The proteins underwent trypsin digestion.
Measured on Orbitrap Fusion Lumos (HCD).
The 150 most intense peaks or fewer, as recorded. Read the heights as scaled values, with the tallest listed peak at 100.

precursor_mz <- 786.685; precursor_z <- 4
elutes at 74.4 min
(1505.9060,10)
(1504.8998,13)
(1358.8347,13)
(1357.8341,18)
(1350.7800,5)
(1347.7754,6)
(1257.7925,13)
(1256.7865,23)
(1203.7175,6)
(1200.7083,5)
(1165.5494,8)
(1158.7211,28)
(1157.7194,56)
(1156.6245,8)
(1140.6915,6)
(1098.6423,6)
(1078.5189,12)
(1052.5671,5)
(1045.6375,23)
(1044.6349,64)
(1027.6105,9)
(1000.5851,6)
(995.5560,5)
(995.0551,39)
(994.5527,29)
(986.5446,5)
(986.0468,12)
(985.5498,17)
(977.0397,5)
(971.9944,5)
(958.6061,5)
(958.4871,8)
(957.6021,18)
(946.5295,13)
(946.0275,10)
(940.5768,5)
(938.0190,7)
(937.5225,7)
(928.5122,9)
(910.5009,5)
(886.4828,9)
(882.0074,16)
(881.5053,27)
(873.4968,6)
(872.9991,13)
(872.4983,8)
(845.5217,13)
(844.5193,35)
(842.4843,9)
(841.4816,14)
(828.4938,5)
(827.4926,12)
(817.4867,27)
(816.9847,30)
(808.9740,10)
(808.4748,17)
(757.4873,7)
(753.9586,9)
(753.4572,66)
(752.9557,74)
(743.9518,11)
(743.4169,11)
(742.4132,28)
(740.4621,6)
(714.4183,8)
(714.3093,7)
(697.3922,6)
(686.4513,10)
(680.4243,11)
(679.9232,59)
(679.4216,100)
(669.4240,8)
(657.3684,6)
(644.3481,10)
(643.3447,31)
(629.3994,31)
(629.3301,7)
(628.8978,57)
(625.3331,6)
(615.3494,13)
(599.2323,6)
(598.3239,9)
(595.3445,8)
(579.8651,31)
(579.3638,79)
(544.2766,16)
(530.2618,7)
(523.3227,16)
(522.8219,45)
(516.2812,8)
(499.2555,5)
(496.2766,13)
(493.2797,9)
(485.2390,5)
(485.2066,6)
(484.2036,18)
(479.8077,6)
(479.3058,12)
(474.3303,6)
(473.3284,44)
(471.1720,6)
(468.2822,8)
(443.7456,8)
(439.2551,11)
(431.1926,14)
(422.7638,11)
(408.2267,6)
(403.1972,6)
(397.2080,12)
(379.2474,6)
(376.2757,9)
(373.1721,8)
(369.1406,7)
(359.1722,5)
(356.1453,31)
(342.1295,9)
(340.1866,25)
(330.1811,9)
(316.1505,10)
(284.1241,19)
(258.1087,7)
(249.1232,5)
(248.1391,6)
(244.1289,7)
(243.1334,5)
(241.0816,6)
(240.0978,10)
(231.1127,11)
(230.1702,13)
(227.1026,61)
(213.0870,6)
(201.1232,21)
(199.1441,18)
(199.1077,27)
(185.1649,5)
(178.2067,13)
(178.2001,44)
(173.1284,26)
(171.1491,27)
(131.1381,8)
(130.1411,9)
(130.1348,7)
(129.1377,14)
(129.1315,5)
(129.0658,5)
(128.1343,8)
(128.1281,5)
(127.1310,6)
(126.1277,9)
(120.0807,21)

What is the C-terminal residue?
K (lysine).

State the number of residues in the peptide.
27 residues.

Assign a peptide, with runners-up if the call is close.
- VVFGPELVSLDPEEQFTVLSLSAGRPK[TMT6plex] - firm

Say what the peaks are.
ion	m/z
immonium F	120.0807
reporter	126.1277
reporter	127.1310
reporter	128.1281
reporter	128.1343
internal AG	129.0658
reporter	129.1315
reporter	129.1377
reporter	130.1348
reporter	130.1411
reporter	131.1381
a2	171.1491
internal SL-CO	173.1284
internal PE-CO	199.1077
b2	199.1441
internal SL	201.1232
internal DP	213.0870
internal PE	227.1026
cleaved tag	230.1702
internal FT-H2O	231.1127
internal EQ-H2O	240.0978
internal EL	243.1334
internal FT	249.1232
internal EQ	258.1087
internal GPE	284.1241
internal SLD	316.1505
internal PEL	340.1866
internal DPE	342.1295
internal PEE	356.1453
y1	376.2757
y5 2+	379.2474
internal GPEL	397.2080
y6 2+	422.7638
internal FGPE	431.1926
internal PELV	439.2551
internal DPEE	471.1720
y2	473.3284
y2 isotope	474.3303
y7 2+	479.3058
y7 2+ isotope	479.8077
internal PEEQ	484.2036
internal PEEQ isotope	485.2066
y8 2+	522.8219
y8 2+ isotope	523.3227
y9 2+	579.3638
y9 2+ isotope	579.8651
y10 2+	628.8978
b6	629.3301
y10 2+ isotope	629.3994
y4-NH3	669.4240
y11 2+	679.4216
y11 2+ isotope	679.9232
y11 2+ 2nd isotope	680.4243
y4	686.4513
a7	714.4183
y5-NH3	740.4621
b7	742.4132
b7 isotope	743.4169
y12-H2O 2+	743.9518
y12 2+	752.9557
y12 2+ isotope	753.4572
y12 2+ 2nd isotope	753.9586
y5	757.4873
y13-NH3 2+	808.4748
y13-NH3 2+ isotope	808.9740
y13 2+	816.9847
y13 2+ isotope	817.4867
y6-NH3	827.4926
y6-NH3 isotope	828.4938
b8	841.4816
b8 isotope	842.4843
y6	844.5193
y6 isotope	845.5217
y14-H2O 2+	872.4983
y14-NH3 2+	872.9991
y14-NH3 2+ isotope	873.4968
y14 2+	881.5053
y14 2+ isotope	882.0074
b9-H2O	910.5009
b9	928.5122
y15-NH3 2+	937.5225
y15-NH3 2+ isotope	938.0190
y7-NH3	940.5768
y15 2+	946.0275
y15 2+ isotope	946.5295
y7	957.6021
y7 isotope	958.6061
y16-H2O 2+	985.5498
y16-H2O 2+ isotope	986.0468
y16-H2O 2+ 2nd isotope	986.5446
y16 2+	994.5527
y16 2+ isotope	995.0551
y16 2+ 2nd isotope	995.5560
y8-NH3	1027.6105
y8	1044.6349
y8 isotope	1045.6375
y9-NH3	1140.6915
b11	1156.6245
y9	1157.7194
y9 isotope	1158.7211
y10	1256.7865
y10 isotope	1257.7925
y11	1357.8341
y11 isotope	1358.8347
y12	1504.8998
y12 isotope	1505.9060

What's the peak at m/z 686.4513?
That's y4 at m/z 686.4513, in other words the last 4 residues (GRPK), charge 1+.

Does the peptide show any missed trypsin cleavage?
No site was missed.

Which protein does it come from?
Major vault protein (Mvp, Q9EQK5), residues 480 to 506.